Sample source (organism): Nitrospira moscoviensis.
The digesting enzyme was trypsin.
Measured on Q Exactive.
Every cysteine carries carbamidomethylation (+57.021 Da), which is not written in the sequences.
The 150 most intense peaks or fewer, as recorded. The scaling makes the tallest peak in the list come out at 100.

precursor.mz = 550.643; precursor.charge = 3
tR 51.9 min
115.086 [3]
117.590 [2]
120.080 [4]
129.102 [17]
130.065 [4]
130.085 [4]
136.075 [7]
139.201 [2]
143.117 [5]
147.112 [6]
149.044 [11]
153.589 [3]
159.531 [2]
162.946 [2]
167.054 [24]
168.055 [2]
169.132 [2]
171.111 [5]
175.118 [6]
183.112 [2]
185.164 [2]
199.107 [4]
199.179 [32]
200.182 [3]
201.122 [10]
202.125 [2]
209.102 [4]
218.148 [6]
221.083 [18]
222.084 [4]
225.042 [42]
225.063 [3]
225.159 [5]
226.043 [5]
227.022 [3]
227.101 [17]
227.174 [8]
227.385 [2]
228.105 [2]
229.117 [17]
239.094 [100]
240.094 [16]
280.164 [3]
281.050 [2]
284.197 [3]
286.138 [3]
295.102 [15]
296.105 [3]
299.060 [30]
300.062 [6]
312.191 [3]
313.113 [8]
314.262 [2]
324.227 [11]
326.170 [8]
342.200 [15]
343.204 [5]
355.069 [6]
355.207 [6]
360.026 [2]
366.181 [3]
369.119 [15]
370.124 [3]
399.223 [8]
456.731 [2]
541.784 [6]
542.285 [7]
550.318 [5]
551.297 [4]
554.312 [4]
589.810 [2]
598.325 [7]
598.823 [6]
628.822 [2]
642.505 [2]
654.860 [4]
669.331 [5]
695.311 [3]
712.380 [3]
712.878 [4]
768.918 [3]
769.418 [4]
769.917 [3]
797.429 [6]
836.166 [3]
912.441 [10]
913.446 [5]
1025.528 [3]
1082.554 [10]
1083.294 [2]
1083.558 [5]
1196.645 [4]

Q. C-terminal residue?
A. Lysine, symbol K.

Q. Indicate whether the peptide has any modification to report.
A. No.

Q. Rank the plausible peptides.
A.
1. ILDLLGIDKDQAHAK 99%

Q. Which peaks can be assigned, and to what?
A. 129.10 y1-H2O, 130.09 y1-NH3, 147.11 y1, 199.18 a2, 200.18 a2 M+1, 201.12 y2-NH3, 202.13 y2-NH3 M+1, 218.15 y2, 227.17 b2, 284.20 int(LLG), 286.14 int(GID), 326.17 y6-H2O^2+, 342.20 b3, 343.20 b3 M+1, 355.21 y3, 399.22 y7^2+, 456.73 y8^2+, 541.78 y10^2+, 542.29 y10^2+ M+1, 554.31 y5, 589.81 y11-NH3^2+, 598.33 y11^2+, 598.82 y11^2+ M+1, 654.86 y12^2+, 669.33 y6, 712.38 y13^2+, 712.88 y13^2+ M+1, 768.92 y14^2+, 769.42 y14^2+ M+1, 769.92 y14^2+ M+2, 797.43 y7, 912.44 y8, 913.45 y8 M+1, 1025.53 y9, 1082.55 y10, 1083.56 y10 M+1

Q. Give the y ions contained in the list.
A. y1, y2, y3, y5, y6, y7, y8, y9, y10, y11, y12, y13 and y14.

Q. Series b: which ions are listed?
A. b2 and b3.

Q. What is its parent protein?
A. Aspartate--tRNA(Asp/Asn) ligase (aspS, A0A0K2GA72), residues 499 to 513.

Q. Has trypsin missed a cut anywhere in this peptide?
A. Uncut after K9; total 1.